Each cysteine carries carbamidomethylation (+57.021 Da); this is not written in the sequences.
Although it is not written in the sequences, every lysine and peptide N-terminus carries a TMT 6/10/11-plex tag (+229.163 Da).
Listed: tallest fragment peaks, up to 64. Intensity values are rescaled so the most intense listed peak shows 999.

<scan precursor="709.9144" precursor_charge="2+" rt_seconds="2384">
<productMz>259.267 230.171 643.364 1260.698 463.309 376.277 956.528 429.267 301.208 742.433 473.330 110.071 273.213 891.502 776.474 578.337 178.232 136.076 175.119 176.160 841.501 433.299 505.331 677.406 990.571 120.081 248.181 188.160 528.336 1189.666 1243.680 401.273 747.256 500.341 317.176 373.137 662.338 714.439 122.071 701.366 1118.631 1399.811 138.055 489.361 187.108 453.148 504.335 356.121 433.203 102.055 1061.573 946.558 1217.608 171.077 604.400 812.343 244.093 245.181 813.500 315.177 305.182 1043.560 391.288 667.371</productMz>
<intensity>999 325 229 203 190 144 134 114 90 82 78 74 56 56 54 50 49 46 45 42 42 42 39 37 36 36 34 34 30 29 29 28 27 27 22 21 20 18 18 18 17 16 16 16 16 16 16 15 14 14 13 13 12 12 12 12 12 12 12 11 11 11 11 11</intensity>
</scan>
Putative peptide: AQVDVVDSK
How sure: 99%
Modified residues: only the fixed ones
Formula: C56[13C]8H109N13[15N]2O20
Calculated monoisotopic mass: 1417.8182 Da
Precursor mass error: -2.8 ppm
Intensity explained: 45%
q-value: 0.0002
Order not shown by the fragments: none
Peaks accounted for:
230.171: intact tag
643.364: b4
463.309: y2
376.277: y1
956.528: b7
429.267: b2
301.208: b1
742.433: b5
273.213: a1
891.502: y6
776.474: y5
578.337: y3
841.501: b6
677.406: y4
990.571: y7
528.336: b3
401.273: a2
500.341: a3
714.439: a5
1118.631: y8
1043.560: b8

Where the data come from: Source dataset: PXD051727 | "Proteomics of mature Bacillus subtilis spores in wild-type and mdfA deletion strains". The sample comes from Bacillus subtilis PY79. Proteins were proteolysed with trypsin. Data acquired on Orbitrap Fusion.